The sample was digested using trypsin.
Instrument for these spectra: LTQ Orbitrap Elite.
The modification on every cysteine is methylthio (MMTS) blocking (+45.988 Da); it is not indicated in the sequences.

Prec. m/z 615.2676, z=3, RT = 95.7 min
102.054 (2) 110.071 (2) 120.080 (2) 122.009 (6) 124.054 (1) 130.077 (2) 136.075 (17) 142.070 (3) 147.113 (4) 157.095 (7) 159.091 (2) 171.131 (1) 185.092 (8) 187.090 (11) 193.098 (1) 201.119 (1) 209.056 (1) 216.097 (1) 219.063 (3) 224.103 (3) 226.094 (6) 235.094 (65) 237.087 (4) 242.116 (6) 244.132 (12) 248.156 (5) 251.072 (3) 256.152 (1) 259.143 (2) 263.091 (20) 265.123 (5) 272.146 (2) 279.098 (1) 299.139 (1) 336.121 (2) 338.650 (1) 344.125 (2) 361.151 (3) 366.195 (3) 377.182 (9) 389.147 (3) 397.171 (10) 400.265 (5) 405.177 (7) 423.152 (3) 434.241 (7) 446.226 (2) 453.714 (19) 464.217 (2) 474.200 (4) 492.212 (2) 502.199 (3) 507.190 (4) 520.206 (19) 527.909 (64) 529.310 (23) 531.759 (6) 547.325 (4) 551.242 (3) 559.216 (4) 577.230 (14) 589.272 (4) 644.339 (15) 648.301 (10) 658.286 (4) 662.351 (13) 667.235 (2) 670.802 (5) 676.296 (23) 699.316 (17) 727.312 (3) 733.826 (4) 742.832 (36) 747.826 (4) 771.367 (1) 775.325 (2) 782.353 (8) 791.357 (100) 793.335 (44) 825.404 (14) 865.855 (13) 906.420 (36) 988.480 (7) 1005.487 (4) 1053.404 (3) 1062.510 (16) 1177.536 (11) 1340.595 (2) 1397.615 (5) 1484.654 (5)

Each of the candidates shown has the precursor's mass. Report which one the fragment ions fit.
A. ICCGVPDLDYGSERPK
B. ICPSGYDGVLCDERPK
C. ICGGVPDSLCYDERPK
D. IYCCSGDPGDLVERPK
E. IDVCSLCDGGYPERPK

Answer: B (ICPSGYDGVLCDERPK).

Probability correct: 0.99
Peak labels: 102.054 -> Imm-E, 136.075 -> Imm-Y, 147.113 -> y1, 185.092 -> internal PS, 224.103 -> internal PSG-18, 235.094 -> a2, 242.116 -> internal PSG, 256.152 -> y4-18(2+), 263.091 -> b2, 279.098 -> internal YD, 336.121 -> internal GYD, 397.171 -> y6(2+), 400.265 -> y3, 405.177 -> internal PSGY, 423.152 -> internal SGYD, 453.714 -> y7(2+), 520.206 -> internal PSGYD, 527.909 -> y14(3+), 529.310 -> y4, 531.759 -> y9(2+), 577.230 -> internal PSGYDG, 589.272 -> y10(2+), 644.339 -> y5, 670.802 -> y11(2+), 699.316 -> y12(2+), 733.826 -> y13-18(2+), 742.832 -> y13(2+), 775.325 -> y6-18, 782.353 -> y14-18(2+), 791.357 -> y14(2+), 793.335 -> y6, 865.855 -> y15(2+), 906.420 -> y7, 1005.487 -> y8, 1062.510 -> y9, 1177.536 -> y10, 1340.595 -> y11, 1397.615 -> y12, 1484.654 -> y13